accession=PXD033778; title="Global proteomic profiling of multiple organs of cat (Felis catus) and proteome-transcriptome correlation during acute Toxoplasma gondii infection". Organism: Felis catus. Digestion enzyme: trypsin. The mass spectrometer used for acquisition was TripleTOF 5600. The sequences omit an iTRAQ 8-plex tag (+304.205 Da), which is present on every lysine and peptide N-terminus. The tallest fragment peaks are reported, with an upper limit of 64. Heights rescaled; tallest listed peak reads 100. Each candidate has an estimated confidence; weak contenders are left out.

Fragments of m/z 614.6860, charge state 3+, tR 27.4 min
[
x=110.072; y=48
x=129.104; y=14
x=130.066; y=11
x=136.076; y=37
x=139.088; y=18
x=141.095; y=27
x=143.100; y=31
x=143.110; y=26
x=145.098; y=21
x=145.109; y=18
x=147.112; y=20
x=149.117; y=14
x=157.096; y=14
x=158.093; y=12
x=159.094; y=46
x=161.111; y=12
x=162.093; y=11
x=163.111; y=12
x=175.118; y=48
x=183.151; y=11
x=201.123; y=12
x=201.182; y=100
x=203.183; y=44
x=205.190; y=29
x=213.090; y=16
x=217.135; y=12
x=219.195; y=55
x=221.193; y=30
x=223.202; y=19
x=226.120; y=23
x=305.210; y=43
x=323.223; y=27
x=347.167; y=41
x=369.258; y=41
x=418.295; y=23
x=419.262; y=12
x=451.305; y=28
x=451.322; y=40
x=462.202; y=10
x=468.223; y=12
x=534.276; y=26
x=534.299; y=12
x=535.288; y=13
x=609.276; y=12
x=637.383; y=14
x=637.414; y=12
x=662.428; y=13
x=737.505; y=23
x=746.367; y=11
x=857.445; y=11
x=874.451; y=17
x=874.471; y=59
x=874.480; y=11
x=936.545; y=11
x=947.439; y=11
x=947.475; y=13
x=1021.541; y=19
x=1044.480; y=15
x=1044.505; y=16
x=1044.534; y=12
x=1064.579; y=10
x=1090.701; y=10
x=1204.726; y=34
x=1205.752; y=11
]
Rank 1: RSPNDFALWK
Reliability: 0.90
Calculated mass: 1841.0409 Da
Error: -2.6 ppm
Explained intensity: 15%
Bonds covered: 3 of 9
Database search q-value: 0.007
From protein: Cysteine--tRNA ligase, cytoplasmic (CARS1, A0ABI7W6C8)
Residues: 398-407
Organism: Felis catus
Precursor neutral mass: 1841.036 Da
Peak identities:
159.094 → imm. W
305.210 → intact tag
451.322 → y(1)
857.445 → b(5)-NH3
874.471 → b(5)
1021.541 → b(6)